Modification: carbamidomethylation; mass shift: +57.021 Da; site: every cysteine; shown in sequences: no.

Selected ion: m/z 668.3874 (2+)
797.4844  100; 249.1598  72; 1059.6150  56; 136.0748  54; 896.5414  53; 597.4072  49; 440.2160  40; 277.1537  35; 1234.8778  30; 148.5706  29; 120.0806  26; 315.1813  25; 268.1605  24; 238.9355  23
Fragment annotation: 597.4072 y5+; 797.4844 y7+; 1059.6150 y9+; 277.1537 b2+; 440.2160 b3+; 249.1598 a2+; 136.0748 immonium Y
Interpretation: IYYVAEPVLIR [90%]
Molecular formula: C65H102N14O16
Theoretical neutral mass: 1334.7598 Da
Intensity explained: 66%
Backbone bonds with an ion: 4 of 10
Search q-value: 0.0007
Protein's organism: Caenorhabditis elegans
Measured neutral mass: 1334.760 Da

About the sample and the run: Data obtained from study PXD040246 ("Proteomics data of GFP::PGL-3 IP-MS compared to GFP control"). Biological source: Caenorhabditis elegans. The sample: material: embryos; treatment: heat stress (26 °C); extract: GFP-Trap immunoprecipitation. Proteolysis: trypsin. The mass spectrometer used was Orbitrap Exploris 480, with HCD as the fragmentation method.